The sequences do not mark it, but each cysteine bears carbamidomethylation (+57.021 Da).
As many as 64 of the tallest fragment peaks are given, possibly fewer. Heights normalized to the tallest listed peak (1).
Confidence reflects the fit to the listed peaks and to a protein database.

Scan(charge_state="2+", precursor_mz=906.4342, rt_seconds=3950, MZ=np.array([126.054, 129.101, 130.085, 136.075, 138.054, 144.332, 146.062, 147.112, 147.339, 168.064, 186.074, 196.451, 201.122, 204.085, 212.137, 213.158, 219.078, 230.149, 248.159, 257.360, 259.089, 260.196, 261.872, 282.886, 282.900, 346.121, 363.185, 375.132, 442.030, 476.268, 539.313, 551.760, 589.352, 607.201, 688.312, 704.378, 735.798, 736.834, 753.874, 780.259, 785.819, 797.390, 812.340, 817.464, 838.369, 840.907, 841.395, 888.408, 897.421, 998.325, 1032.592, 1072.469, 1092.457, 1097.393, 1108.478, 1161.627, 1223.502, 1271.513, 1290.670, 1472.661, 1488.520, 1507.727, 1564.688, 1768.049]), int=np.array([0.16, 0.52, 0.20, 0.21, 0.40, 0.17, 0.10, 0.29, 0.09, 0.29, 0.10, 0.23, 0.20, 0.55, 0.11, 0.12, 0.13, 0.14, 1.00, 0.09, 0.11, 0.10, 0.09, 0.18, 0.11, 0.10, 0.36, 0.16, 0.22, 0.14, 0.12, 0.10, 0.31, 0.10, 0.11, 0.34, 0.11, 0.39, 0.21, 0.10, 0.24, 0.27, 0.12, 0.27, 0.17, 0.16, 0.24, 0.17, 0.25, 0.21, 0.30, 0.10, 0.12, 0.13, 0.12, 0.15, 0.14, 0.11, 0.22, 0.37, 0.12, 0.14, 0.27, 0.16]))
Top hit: MSSSEEESKIDLLDTK
ID confidence: 99%
Alternatives: none close
Elemental formula: C74H126N18O32S
Share of listed intensity explained: 48%
Cleavages seen: 13 of 15
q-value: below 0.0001
Species: Sparus aurata
Measured neutral mass: 1810.854 Da
Order not shown by the fragments: S4-E5, S8-K9
Peak annotations:
y(2) 248.159
y(1)-H2O 129.101
y(3) 363.185
y(6) 704.378
y(5) 589.352
y(9) 1032.592
y(1) 147.112
y(14)++ 797.390
y(7) 817.464
b(14) 1564.688
parent-H2O++ 897.421
y(11) 1290.670
y(13)++ 753.874
y(1)-NH3 130.085
y(15)++ 840.907
b(4)-H2O 375.132
y(10) 1161.627
y(2)-H2O 230.149
b(11) 1223.502
y(4) 476.268
b(2) 219.078
b(10) 1108.478
internal-EE 259.089
b(7) 780.259
internal-SEE 346.121

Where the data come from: Sample origin: Sparus aurata. Sample details: material: skin mucus; treatment: repeated net-handling. Enzymatic digestion was performed using trypsin. The experiment used Q Exactive as its mass spectrometer.